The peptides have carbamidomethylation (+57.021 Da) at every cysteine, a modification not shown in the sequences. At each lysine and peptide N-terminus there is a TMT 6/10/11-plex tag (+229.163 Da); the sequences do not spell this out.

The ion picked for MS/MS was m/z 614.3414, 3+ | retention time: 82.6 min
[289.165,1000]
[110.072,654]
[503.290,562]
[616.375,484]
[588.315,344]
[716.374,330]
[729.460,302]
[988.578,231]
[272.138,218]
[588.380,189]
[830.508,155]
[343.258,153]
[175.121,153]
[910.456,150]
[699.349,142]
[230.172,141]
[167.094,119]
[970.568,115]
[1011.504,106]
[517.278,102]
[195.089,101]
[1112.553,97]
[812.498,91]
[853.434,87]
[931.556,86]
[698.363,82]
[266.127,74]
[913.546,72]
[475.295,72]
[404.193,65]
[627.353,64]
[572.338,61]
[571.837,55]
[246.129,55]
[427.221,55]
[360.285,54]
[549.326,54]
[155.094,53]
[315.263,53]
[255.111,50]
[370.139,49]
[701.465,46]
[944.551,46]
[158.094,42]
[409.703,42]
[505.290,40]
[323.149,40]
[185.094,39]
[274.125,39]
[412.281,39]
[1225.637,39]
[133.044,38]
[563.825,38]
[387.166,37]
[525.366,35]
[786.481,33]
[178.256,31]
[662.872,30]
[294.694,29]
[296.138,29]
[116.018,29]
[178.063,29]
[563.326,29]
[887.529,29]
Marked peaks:
immonium H 110.072
immonium C(cam) 133.044
y1-NH3 158.094
internal GH-CO 167.094
y1 175.121
internal GH 195.089
cleaved tag 230.172
internal CI-CO 246.129
internal HQ 266.127
y2-NH3 272.138
internal CI 274.125
y2 289.165
internal TGH 296.138
a1 315.263
internal GHQ 323.149
b1 343.258
y3-NH3 387.166
y3 404.193
y7^2 427.221
a2 475.295
b2 503.290
y4 517.278
b8^2 563.326
b8^2+i 563.825
y5 588.315
a3 588.380
b3 616.375
b9^2 627.353
b10^2 662.872
y6-H2O 698.363
y6-NH3 699.349
a4 701.465
y6 716.374
b4 729.460
b5-H2O 812.498
b5 830.508
y7 853.434
y8 910.456
b6-H2O 913.546
b6 931.556
b7-H2O 970.568
b7 988.578
y9 1011.504
y10 1112.553
y11 1225.637
First choice: LCILTTGHQALDNR
Certainty: very high
Formula: C75[13C]4H134N23[15N]O24S
Calculated mass: 1839.9828 Da
Error: +10.6 ppm
Bonds covered: 13 of 13
From protein: Glycosyl transferase group 1 (Dhaf_4496, B8FWJ9)
Residues: 3-16
Measured neutral mass: 1840.002 Da
Residues whose order the peaks leave open: none

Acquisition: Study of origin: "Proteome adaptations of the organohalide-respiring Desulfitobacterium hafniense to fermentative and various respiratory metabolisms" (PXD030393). Sampled organism(s): Desulfitobacterium hafniense DCB-2. Sample details: strain: DCB-2; material: cells; extract: OFF-Gel peptide fraction; fraction: 09. enzyme=trypsin. Setup: Orbitrap Fusion Lumos, HCD.